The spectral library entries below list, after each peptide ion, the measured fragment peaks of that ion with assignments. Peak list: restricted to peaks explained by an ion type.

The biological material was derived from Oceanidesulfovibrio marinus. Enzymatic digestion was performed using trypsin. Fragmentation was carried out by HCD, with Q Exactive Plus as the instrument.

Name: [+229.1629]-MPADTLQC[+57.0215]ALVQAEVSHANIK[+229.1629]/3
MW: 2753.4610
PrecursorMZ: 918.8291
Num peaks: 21
102.056 16 imm(E)
110.071 30 imm(H)
133.043 13 imm(C(cam))
230.170 100 tag ion
361.211 36 b1
376.274 55 y1
406.252 15 y5^2
449.768 16 y6^2
603.404 78 y3
644.326 21 b4
674.441 89 y4
811.497 23 y5
858.459 18 b6
898.531 33 y6
986.509 13 b7
997.600 16 y7
1126.643 17 y8
1197.666 27 y9
1217.582 14 b9
1325.735 16 y10
1429.743 13 b11
Assignment confidence: 0.99

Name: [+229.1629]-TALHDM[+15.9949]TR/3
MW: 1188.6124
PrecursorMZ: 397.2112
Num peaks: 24
110.071 100 imm(H)
112.087 6 imm(R-NH3)
158.092 7 y1-NH3
175.119 26 y1
230.170 14 tag ion
253.092 5 int. HD
259.139 6 y2-NH3
276.166 6 y2
306.148 25 y5-CH4SO^2
326.702 6 b4^2
331.218 6 b1
338.147 9 y5^2
359.203 20 y3-CH4SO
374.259 6 a2
375.878 50 precursor-CH4SO^3
384.215 13 b5^2
402.254 38 b2
423.202 3 y3
474.230 38 y4-CH4SO
487.343 8 a3
515.338 49 b3
538.228 13 y4
611.289 6 y5-CH4SO
675.289 3 y5
Assignment confidence: 0.99